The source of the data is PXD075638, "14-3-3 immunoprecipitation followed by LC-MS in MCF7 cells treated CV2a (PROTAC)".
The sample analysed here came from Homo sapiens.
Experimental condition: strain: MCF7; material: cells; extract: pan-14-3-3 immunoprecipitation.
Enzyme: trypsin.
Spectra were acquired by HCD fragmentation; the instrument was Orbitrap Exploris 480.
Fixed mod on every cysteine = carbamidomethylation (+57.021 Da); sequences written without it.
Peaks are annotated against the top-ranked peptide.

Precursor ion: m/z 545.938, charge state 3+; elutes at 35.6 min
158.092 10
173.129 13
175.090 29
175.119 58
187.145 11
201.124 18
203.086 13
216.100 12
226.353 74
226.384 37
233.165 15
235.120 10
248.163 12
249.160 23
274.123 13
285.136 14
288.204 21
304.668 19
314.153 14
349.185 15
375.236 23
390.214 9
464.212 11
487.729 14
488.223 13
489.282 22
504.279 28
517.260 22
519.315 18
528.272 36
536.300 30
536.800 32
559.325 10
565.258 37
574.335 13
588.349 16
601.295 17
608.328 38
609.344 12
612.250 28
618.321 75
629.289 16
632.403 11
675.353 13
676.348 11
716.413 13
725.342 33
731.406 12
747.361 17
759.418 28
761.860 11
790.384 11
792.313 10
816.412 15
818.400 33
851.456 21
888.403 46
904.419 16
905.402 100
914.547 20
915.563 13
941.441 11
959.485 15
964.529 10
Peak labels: y1 +R at 175.119; y2 +I at 288.204; y3 +S at 375.236; y4 +E at 504.279; y5 +N at 618.321; y6 +I at 731.406; y12 2+ at 761.860; b5 at 675.353; b6 +N[Deamidated] at 790.384; b7 +D at 905.402; y1-NH3 at 158.092; y5-NH3 at 601.295; a2 at 233.165; parent 2+ at 818.400
Suggested sequence: LFREEN[Deamidated]DINESIR - almost certain, 98%
Mods: deamidation on N6
Molecular formula: C69H110N20O26
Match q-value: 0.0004
Protein: Unconventional myosin-Vc (MYO5C, Q9NQX4)
Protein positions: 1186-1198
Residues whose order the peaks leave open: F2-E5